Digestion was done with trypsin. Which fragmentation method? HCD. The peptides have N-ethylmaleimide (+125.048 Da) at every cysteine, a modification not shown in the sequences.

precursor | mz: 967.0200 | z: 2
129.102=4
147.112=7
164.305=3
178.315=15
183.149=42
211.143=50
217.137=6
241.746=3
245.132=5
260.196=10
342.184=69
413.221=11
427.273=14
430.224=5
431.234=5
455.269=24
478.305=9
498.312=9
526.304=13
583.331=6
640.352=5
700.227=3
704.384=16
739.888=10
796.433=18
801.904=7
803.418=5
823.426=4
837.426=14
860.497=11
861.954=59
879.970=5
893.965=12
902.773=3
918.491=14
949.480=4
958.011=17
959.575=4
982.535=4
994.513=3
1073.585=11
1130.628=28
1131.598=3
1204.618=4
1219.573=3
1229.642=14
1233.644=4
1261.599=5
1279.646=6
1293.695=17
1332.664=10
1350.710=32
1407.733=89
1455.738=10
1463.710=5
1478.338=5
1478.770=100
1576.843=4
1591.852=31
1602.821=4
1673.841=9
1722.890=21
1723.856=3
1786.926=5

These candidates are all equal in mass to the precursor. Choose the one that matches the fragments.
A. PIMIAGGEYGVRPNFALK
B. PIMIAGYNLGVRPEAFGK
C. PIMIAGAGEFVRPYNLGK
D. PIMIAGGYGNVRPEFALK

D: PIMIAGGYGNVRPEFALK.

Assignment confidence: 0.99
Assigned peaks: 129.102 is y1-H2O, 147.112 is y1, 183.149 is a2, 211.143 is b2, 217.137 is int(IM-CO), 245.132 is int(IM), 260.196 is y2, 342.184 is b3, 427.273 is a4, 455.269 is b4, 478.305 is y4, 498.312 is a5, 526.304 is b5, 583.331 is b6, 640.352 is b7, 739.888 is y14^2+, 796.433 is y15^2+, 801.904 is b15^2+, 803.418 is b8, 837.426 is b16^2+, 860.497 is y7, 861.954 is y16^2+, 893.965 is b17^2+, 918.491 is y17^2+, 958.011 is parent-H2O^2+, 959.575 is y8, 1130.628 is y10, 1229.642 is b12, 1293.695 is y11, 1350.710 is y12, 1407.733 is y13, 1455.738 is b14, 1478.770 is y14, 1591.852 is y15, 1602.821 is b15, 1673.841 is b16, 1722.890 is y16, 1786.926 is b17